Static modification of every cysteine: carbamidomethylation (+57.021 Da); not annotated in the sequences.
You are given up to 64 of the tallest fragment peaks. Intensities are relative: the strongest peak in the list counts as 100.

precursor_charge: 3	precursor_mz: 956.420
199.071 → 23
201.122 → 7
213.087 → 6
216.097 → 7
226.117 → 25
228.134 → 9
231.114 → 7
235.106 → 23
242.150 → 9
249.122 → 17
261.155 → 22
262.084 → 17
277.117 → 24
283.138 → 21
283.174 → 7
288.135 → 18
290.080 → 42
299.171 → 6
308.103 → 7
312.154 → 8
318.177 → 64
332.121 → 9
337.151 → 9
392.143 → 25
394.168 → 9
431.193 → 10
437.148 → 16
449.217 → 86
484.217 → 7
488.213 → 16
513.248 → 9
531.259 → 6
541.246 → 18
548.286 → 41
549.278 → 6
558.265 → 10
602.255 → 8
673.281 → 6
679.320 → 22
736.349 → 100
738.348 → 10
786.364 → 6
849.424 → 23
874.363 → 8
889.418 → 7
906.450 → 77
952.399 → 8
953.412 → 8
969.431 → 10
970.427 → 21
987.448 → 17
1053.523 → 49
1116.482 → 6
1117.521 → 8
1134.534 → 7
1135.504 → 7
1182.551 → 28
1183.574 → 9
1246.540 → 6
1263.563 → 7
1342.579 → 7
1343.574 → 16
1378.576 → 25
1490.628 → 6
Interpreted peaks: y(2) +NK at 261.155 | y(3) +G at 318.177 | y(4) +M at 449.217 | y(5) +V at 548.286 | y(6) +M at 679.320 | y(7) +G at 736.349 | y(8) +L at 849.424 | y(9) +G at 906.450 | y(10) +F at 1053.523 | y(11) +E at 1182.551 | y(12) +C at 1342.579 | b(6) at 558.265 | b(7) +D at 673.281 | b(9) +NS at 874.363 | b(10) +L at 987.448 | b(11) +F at 1134.534 | b(12) +E at 1263.563 | b(13) +D at 1378.576 | y(5)-NH3 at 531.259 | y(9)-NH3 at 889.418 | b(5)-NH3 at 394.168 | b(6)-NH3 at 541.246 | b(10)-H2O at 969.431 | b(10)-NH3 at 970.427 | b(12)-NH3 at 1246.540 | internal SL at 201.122 | internal GPA at 226.117 | internal GLG at 228.134 | internal MV at 231.114 | internal FE-CO at 249.122 | internal CE-CO at 262.084 | internal FE at 277.117 | internal QGP at 283.138 | internal GMV at 288.135 | internal CE at 290.080 | internal FC at 308.103 | internal FED at 392.143 | internal PAFD at 431.193 | internal FCE at 437.148
Putative peptide: GQGPAFDNSLFEDFCEFGLGMVMGNK
ID confidence: 99%
Runners-up: none close
Modified residues: only the fixed ones; Formula: C126H183N31O40S3; Monoisotopic mass: 2866.2401 Da; Matched intensity: 80%; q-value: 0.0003; Precursor neutral mass: 2866.238 Da

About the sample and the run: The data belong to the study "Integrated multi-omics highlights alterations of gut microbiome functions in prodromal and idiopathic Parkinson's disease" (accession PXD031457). The sample: organism: human gut metagenome; material: feces. enzyme=trypsin. Analysis was carried out on Q Exactive HF.